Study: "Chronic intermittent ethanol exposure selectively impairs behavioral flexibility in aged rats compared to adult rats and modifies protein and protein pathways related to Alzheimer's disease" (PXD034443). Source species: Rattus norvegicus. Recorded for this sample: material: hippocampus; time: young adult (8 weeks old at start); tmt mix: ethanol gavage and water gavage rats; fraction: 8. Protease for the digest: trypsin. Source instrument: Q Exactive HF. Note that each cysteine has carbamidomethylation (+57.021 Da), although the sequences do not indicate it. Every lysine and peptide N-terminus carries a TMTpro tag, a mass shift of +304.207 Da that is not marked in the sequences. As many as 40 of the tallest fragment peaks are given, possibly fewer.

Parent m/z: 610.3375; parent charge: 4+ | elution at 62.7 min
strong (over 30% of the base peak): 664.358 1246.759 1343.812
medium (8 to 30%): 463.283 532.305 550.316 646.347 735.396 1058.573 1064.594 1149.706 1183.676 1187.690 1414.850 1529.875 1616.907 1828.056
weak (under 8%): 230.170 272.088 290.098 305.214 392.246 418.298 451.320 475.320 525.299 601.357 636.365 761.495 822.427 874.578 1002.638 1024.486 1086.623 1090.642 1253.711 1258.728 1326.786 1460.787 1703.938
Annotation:
761.495	y4
874.578	y5 +L
1002.638	y6 +Q
1149.706	y7 +F
1246.759	y8 +P
1343.812	y9 +P
1414.850	y10 +A
1529.875	y11 +D
1616.907	y12 +S
1703.938	y13 +S
392.246	b1 +S
463.283	b2 +A
550.316	b3 +S
664.358	b4 +N
735.396	b5 +A
822.427	b6 +S
1024.486	b8 +SD
1326.786	y9-NH3
532.305	b3-H2O
646.347	b4-H2O
636.365	a4
272.088	int SSD-H2O
290.098	int SSD
305.214	cleaved tag
Leading candidate: SASNASSDAPPFQLGKPR - 99%
Modified residues: only the fixed ones
Molecular formula: C94[13C]14H174N26[15N]4O33
Calculated mass: 2437.3211 Da
Explained intensity: 75%
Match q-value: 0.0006
From protein: Sideroflexin-5 (Sfxn5, Q8CFD0)
Position in protein: 16-33
Taxon: Rattus norvegicus
Observed mass: 2437.321 Da
Cleavage: one end was not made by the enzyme
Order not shown by the fragments: G15-R18